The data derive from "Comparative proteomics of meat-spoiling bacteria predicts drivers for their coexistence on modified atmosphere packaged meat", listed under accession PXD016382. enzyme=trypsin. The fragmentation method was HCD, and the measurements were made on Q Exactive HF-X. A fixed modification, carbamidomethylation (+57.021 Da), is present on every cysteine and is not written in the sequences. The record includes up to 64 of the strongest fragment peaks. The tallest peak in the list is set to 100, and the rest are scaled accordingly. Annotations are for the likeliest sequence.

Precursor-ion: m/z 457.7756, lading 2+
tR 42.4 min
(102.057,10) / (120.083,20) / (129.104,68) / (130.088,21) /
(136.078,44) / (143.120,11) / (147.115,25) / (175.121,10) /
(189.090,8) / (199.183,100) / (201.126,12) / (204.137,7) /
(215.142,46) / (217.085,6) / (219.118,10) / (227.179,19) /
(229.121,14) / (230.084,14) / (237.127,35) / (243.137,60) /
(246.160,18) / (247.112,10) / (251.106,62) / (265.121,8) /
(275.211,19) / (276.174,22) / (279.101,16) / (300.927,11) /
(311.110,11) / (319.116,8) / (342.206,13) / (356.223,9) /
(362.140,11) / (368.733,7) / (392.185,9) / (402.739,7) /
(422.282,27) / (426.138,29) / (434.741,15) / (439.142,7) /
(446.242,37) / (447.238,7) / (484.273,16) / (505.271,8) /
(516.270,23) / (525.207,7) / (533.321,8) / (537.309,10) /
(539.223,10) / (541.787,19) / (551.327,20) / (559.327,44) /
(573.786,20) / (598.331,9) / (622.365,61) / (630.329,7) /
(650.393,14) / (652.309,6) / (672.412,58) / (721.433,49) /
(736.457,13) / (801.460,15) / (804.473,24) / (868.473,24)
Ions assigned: y1 +R 175.121, y2 +A 246.160, y4 +AE 446.242, y5 +I 559.327, y6 +I 672.412, y7 +E 801.460, b2 +LE 243.137, b3 +I 356.223, a2 215.142, E immonium 102.057
Best match: LEIIAEAR
Match confidence: secure, 99%
Lower-ranked matches: none in contention
Molecular formula: C40H71N11O13; Explained intensity: 22%; Cleavages seen: 6 of 7; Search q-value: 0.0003; Protein: M20/M25/M40 family metallo-hydrolase (RAK27_06580, A0AAW9K1W3); Residues: 244-251; Residues whose order the peaks leave open: A5-E6
Likely also present: IIDYM(+15.99)VAEFKK, charge 3, m/z 458.25; its peaks: y1 147.115, b2 227.179, y2 275.211, b3 342.206, y3 422.282, b4 505.271, y4 551.327, y5 622.365, b5 652.309, y6 721.433, y7 868.473